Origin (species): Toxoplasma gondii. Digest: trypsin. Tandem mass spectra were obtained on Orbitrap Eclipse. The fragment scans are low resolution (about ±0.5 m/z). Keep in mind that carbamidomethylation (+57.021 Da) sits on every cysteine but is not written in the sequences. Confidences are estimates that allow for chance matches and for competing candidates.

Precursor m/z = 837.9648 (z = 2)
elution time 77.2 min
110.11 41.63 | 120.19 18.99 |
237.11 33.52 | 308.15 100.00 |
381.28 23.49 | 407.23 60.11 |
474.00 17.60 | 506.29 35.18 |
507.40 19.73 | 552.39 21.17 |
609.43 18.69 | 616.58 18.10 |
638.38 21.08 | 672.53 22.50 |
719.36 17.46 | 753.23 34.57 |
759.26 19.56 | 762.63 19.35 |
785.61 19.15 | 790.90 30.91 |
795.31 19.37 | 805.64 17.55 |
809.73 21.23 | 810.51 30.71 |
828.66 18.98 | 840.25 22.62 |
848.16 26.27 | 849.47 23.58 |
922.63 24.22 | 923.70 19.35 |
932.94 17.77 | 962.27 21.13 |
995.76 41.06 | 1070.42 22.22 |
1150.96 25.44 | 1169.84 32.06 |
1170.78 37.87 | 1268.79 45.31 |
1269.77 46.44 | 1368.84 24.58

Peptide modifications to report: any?
No, there is none to report.

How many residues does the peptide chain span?
16 residues.

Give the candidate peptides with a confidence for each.
AVHVVSSPLFSAVFSK (confidence 99%)

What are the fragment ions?
381.28 y3
638.38 y6
785.61 y7
995.76 y9
1169.84 y11
1268.79 y12
753.23 y14^2
308.15 b3
407.23 b4
506.29 b5
110.11 Imm-H
120.19 Imm-F

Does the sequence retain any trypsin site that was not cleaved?
No, none.

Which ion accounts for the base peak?
Peak at m/z 308.15, assigned b3: the first 3 residues (AVH), charge 1+.

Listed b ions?
b3, b4 and b5.

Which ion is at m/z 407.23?
The ion b4 gives the peak at m/z 407.23; it corresponds to the first 4 residues (AVHV), charge 1+.